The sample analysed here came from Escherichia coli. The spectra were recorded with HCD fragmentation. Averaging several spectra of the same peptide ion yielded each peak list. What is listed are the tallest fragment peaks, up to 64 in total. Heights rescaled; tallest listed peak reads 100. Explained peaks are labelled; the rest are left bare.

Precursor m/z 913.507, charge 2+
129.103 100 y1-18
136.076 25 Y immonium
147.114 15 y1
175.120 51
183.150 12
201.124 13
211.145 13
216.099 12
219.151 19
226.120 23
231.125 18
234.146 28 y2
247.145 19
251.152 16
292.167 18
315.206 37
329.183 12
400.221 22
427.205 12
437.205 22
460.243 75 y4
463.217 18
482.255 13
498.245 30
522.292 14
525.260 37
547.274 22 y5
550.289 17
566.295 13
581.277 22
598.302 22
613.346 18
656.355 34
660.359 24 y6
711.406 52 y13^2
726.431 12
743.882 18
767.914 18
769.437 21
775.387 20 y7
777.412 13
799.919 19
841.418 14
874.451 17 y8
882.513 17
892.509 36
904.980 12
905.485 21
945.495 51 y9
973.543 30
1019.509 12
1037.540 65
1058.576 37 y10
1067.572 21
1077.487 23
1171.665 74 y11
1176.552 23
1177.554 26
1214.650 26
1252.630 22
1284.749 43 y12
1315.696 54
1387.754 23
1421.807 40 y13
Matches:
  (ac)-AYKHILIAVDLSPESK - 98%
Molecular formula: C84H136N20O25 | Share of listed intensity explained: 37% | Bonds covered: 12 of 15 | Taxon: Escherichia coli